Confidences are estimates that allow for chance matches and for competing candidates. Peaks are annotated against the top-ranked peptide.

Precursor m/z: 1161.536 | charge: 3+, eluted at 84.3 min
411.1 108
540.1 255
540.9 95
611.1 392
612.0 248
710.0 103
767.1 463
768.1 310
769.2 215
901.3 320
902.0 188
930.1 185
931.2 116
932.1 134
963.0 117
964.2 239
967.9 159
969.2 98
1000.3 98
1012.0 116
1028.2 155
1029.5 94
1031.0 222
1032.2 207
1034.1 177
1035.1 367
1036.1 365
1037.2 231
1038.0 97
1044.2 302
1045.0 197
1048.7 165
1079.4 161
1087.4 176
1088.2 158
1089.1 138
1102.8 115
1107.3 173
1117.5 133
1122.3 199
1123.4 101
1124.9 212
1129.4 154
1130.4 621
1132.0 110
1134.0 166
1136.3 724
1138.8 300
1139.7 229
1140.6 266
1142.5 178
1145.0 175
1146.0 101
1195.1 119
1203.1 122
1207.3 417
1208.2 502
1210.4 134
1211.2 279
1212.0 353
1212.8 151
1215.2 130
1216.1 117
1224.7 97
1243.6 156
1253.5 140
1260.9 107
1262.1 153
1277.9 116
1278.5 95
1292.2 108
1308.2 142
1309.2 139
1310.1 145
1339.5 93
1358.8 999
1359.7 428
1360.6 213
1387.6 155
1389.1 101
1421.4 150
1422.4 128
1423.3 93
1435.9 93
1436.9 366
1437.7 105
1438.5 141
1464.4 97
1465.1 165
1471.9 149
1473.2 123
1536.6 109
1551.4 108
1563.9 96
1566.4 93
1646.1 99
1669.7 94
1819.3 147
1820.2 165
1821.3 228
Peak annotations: y3 +YTK at 411.1, y4 +E at 540.1, y5 +A at 611.1, y6 +V at 710.0, y7 +G at 767.1, y8 +Y at 930.1, y9 +N at 1044.2, y10 +Y at 1207.3, y11 +T at 1308.2, y12 +L at 1421.4, y16^2+ at 932.1, y21^2+ at 1224.7, b8 at 963.0, b9 +A at 1034.1, b20^2+ at 1138.8, b23^2+ +YNY at 1358.8, b25^2+ +GV at 1436.9, b26^2+ +A at 1471.9, b27^2+ +E at 1536.6, b16-H2O^2+ at 901.3, y8 13C at 931.2, y9 13C at 1045.0, y11 13C at 1309.2, y12 13C at 1422.4
Best match: YTIAM[+15.9949]M[+15.9949]GYAPEEETTVLELTYNYGVAEYTK
Estimated confidence: confident, 99%
Other candidates: nothing close
Chemical formula: C156H232N32O54S2; Calculated monoisotopic mass: 3481.5833 Da; Explained intensity: 30%; Cleavages seen: 13 of 29; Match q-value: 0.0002; Precursor neutral mass: 3481.586 Da

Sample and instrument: The proteins had been digested by trypsin. Fragmentation technique: CID. The fragment scans are low resolution (about ±0.5 m/z).